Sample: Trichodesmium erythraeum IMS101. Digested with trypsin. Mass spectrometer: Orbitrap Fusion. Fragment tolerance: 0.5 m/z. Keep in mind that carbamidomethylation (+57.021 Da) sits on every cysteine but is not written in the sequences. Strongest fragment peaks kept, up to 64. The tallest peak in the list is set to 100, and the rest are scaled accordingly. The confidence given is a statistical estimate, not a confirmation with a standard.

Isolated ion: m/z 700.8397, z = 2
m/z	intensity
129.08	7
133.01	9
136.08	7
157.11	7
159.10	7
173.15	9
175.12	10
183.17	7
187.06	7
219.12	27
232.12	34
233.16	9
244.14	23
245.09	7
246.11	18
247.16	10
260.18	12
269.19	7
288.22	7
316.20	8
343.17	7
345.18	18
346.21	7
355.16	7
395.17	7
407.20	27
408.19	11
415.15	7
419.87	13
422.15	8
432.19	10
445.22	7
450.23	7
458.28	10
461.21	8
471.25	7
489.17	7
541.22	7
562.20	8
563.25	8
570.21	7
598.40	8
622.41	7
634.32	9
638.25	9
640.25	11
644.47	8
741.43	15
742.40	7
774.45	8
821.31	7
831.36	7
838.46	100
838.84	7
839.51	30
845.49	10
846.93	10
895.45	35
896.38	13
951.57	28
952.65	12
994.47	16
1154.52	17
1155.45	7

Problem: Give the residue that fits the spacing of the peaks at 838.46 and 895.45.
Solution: The spacing of 56.99 matches glycine (G), whose residue mass is 57.02.

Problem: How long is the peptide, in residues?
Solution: A total of 12 residues.

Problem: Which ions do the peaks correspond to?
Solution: 244.14: y2 | 638.25: y5 | 838.46: y7 | 419.87: y7++ | 895.45: y8 | 1154.52: y10 | 247.16: b2 | 563.25: b5 | 129.08: y1-H2O | 461.21: y4-NH3 | 821.31: y7-NH3 | 219.12: a2 | 622.41: a6 | 407.20: b3 or y3 | 994.47: y9 or b9 | 136.08: Imm-Y | 896.38: y8 13C | 1155.45: y10 13C

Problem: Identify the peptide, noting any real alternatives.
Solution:
1) FVCVGSICAYPK: high

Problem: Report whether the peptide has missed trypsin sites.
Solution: There are none.

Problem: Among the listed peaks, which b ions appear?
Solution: b2 and b5.

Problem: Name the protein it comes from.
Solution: GDP-L-fucose synthase (fcl, Q118X7), residues 107 to 118.

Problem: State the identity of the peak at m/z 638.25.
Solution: The ion y5 gives the peak at m/z 638.25; it corresponds to the last 5 residues (CAYPK), charge 1+.